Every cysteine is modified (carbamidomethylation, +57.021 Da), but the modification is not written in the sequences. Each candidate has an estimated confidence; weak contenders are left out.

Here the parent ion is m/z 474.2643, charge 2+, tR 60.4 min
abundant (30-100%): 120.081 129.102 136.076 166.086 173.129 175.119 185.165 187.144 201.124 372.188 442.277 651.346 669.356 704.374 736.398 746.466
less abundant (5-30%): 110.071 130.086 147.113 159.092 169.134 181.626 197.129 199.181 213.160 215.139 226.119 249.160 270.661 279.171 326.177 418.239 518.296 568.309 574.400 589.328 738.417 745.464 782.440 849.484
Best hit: AGKDPVTLF
Posterior probability: 0.99
Bonds covered: 4 of 8
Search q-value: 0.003
Termini: one end was not made by the enzyme
Peak labels:
y1	166.09
y2	279.17
b4	372.19
b6	568.31
b7	669.36
b8	782.44
b5-H2O^2+	226.12
b7-H2O	651.35
b7-H2O^2+	326.18
imm F	120.08

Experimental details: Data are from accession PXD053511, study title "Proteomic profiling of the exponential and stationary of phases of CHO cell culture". The sample comes from Cricetulus griseus. Recorded for this sample: strain: CHO-K1GS (non-antibody producing); material: cell pellet; medium: CD FortiCHO with 4 mM L-glutamine; treatment: cycloheximide before harvest; dose: 100 µg/ml for 5 min; time: 96 h (exponential phase). The digestion used trypsin. Mass spectrometer Orbitrap Eclipse, fragmentation HCD.